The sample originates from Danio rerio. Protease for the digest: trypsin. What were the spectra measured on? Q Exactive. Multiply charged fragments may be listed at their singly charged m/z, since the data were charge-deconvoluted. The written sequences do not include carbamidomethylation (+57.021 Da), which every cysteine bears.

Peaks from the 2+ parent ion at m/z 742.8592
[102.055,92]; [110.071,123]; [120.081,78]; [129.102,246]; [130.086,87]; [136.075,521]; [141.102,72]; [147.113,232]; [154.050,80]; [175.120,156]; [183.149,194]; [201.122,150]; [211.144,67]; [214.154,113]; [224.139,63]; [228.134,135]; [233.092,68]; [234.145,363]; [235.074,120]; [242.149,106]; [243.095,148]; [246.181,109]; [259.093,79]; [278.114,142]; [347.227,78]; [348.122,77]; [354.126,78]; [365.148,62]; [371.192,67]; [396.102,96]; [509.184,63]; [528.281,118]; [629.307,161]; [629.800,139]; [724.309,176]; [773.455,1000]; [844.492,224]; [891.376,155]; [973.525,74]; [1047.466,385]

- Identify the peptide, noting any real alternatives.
  YNSM[Oxidation]EAPPAYVVK [0.99]

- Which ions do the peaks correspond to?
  {"147.11": "y(1)", "246.18": "y(2)", "773.46": "y(7)", "844.49": "y(8)", "278.11": "b(2)", "365.15": "b(3)", "129.10": "y(1)-H2O", "130.09": "y(1)-NH3", "348.12": "b(3)-NH3", "528.28": "internal PPAYV", "102.06": "immonium E", "136.08": "immonium Y"}

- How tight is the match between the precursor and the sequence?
  The theoretical m/z is 742.8581, which gives an error of +1.4 ppm.

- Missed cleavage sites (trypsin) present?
  It has none.